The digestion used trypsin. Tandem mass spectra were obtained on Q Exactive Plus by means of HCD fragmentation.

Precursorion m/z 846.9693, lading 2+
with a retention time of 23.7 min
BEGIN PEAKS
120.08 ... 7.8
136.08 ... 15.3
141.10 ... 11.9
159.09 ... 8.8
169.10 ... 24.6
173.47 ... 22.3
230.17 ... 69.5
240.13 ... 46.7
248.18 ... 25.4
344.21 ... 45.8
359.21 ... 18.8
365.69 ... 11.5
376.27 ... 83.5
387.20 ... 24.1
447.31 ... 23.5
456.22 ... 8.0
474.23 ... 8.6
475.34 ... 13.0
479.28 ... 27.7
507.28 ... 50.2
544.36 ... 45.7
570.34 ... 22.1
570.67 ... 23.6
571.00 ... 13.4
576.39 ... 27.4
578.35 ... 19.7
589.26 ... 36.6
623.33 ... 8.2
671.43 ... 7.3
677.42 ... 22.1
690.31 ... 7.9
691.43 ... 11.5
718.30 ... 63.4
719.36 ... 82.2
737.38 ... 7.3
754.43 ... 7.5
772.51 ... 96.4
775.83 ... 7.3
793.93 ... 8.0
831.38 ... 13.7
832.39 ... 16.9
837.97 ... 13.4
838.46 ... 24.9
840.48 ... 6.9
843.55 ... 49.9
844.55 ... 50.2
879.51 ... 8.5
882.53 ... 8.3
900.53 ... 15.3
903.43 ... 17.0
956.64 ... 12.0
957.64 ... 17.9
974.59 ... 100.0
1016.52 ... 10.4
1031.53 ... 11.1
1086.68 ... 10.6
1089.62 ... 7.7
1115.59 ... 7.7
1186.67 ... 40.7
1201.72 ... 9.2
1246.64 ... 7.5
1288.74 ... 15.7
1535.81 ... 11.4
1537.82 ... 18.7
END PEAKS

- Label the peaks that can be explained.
  376.27 → y1 +K[+229.1629]
447.31 → y2 +A
578.35 → y3 +M
677.42 → y4 +V
974.59 → y7 +PSI
1089.62 → y8 +D
1186.67 → y9 +P
344.21 → b1 +[+229.1629]-N
507.28 → b2 +Y
719.36 → b4 +PD
903.43 → b6 +PS
1016.52 → b7 +I
1115.59 → b8 +V
1246.64 → b9 +M
479.28 → a2
837.97 → precursor-H2O^2
838.46 → precursor-NH3^2
136.08 → Imm-Y
230.17 → whole tag

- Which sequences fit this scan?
  - [+229.1629]-NYPDPSIVMAK[+229.1629] (very strong)

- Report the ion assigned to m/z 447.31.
  The ion y2 accounts for m/z 447.31: the last 2 residues (AK), charge 1+.

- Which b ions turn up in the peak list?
  b1, b2, b4, b6, b7, b8 and b9.